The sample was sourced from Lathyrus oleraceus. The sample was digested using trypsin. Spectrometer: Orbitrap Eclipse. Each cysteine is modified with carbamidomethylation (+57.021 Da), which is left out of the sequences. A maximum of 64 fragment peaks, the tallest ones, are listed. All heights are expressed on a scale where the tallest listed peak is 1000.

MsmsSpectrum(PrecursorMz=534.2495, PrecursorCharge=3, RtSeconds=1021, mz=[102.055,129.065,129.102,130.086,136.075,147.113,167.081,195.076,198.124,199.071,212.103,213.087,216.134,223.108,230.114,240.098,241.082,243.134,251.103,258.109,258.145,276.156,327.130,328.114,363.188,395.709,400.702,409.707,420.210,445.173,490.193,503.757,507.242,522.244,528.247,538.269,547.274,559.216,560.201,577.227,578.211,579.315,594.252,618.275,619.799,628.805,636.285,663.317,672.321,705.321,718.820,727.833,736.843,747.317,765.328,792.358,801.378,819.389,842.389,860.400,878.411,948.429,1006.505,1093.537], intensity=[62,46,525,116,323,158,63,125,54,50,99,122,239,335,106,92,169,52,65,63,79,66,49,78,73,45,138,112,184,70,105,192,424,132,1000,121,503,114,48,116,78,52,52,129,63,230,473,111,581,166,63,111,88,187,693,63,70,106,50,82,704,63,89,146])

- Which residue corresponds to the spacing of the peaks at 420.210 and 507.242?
  Spacing 87.032 -> serine (S), residue mass 87.032.

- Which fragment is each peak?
  147.113 -> y1 +K, 276.156 -> y2 +E, 363.188 -> y3 +S, 420.210 -> y4 +G, 507.242 -> y5 +S, 636.285 -> y6 +E, 765.328 -> y7 +E, 878.411 -> y8 +L, 1006.505 -> y9 +K, 503.757 -> y9^2, 1093.537 -> y10 +S, 547.274 -> y10^2, 628.805 -> y11^2 +Y, 672.321 -> y12^2 +S, 736.843 -> y13^2 +E, 258.109 -> b2 +QE, 129.102 -> y1-H2O, 130.086 -> y1-NH3, 258.145 -> y2-H2O, 618.275 -> y6-H2O, 747.317 -> y7-H2O, 860.400 -> y8-H2O, 538.269 -> y10-H2O^2, 619.799 -> y11-H2O^2, 663.317 -> y12-H2O^2, 727.833 -> y13-H2O^2, 240.098 -> b2-H2O, 241.082 -> b2-NH3, 327.130 -> b3-H2O, 328.114 -> b3-NH3, 490.193 -> b4-H2O, 577.227 -> b5-H2O, 578.211 -> b5-NH3, 705.321 -> b6-H2O, 819.389 -> b7-NH3, 409.707 -> b7-H2O^2, 948.429 -> b8-NH3, 718.820 -> b13-H2O^2, 230.114 -> a2, 528.247 -> precursor-H2O^3, 198.124 -> int(SK-H2O), 216.134 -> int(SK), 223.108 -> int(SY-CO), 243.134 -> int(LE), 251.103 -> int(SY), 102.055 -> imm. E, 136.075 -> imm. Y

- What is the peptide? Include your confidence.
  {"QESYSKLEESGSEK": "high"}

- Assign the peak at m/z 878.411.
  The peak at m/z 878.411 is y8: the last 8 residues (LEESGSEK), charge 1+.

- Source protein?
  Plastid inner envelope membrane protein (FAX1, A0A0B4R6Z8, Pisum sativum), residues 74 to 87; number of other genes with the same peptide: 1.

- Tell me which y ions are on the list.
  y1, y2, y3, y4, y5, y6, y7, y8, y9, y10, y11, y12 and y13.

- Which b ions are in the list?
  b2.